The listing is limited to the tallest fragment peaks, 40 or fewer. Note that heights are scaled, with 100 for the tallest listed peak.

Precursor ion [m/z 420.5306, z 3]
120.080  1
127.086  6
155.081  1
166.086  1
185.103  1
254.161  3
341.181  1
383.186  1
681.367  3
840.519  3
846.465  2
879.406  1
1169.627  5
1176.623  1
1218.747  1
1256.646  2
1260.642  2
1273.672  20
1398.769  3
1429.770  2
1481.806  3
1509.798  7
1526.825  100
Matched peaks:
- 166.086: y1 +F
- 383.186: b6^2
- 879.406: b7 +N
- 127.086: b2-17^2
- 120.080: imm(F)
Best hit: RIHNEDNSQF
Assignment confidence: 0.90
Alternative assignments: none
Modified residues: none
Elemental formula: C52H78N18O19
Precursor error: +0.7 ppm
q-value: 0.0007
Protein's organism: Homo sapiens
Precursor neutral mass: 1258.570 Da

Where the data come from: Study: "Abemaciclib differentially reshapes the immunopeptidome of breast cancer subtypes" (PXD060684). The material is from Homo sapiens. The sample: strain: CAMA-1; material: cell line; health: breast adenocarcinoma (HR+); treatment: vehicle (DMSO). Take into account that no protease digestion was applied to these peptides. MS used: LTQ FT.